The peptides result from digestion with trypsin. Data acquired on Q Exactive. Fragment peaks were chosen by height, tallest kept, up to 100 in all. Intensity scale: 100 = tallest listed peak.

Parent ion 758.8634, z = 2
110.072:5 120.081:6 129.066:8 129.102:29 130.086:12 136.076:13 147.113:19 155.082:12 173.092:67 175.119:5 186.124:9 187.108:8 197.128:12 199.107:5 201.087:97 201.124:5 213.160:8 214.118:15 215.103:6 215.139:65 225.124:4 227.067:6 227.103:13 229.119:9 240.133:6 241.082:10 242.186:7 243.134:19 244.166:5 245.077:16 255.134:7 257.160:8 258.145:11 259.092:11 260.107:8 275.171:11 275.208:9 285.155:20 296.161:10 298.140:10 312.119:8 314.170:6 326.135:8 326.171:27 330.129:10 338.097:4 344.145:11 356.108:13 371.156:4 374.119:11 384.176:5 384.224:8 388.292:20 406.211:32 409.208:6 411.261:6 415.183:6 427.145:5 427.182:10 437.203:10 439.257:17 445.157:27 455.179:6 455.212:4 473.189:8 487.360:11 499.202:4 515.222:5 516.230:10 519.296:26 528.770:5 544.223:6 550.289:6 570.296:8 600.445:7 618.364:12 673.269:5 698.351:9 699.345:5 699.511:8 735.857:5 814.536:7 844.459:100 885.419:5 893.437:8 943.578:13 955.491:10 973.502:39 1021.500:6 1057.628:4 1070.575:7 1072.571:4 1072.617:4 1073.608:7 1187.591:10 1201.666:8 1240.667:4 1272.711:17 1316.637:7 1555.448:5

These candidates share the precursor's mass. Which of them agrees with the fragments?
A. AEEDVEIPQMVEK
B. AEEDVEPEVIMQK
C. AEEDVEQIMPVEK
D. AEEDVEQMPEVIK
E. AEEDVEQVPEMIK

Answer B: AEEDVEPEVIMQK.

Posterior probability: 99%
Ions assigned: 844.459 y7; 201.087 b2; 173.092 a2; 973.502 y8; 406.211 y3; 129.102 y1-18; 326.171 int VEP; 445.157 b4; 519.296 y4; 147.113 y1; 439.257 int PEVI; 245.077 int ED; 356.108 int EED-18; 227.103 int EP; 130.086 y1-17; 618.364 y5; 374.119 int EED; 258.145 y2-17; 344.145 int EDV; 275.171 y2; 259.092 int EE; 241.082 int EE-18; 955.491 y8-18; 330.129 b3; 1187.591 y10; 516.230 a5; 698.351 int PEVIMQ; 229.119 int VE; 260.107 int MQ; 213.160 int VI; 312.119 b3-18; 326.135 int EDV-18; 257.160 y2-18; 473.189 int EEDV; 570.296 int PEVIM; 187.108 int DV-28; 1316.637 y11; 227.067 int ED-18; 544.223 b5; 215.103 int DV; 673.269 b6; 427.145 b4-18; 199.107 int EP-28; 201.124 int VE-28; 455.212 int VEPE; 1072.571 y9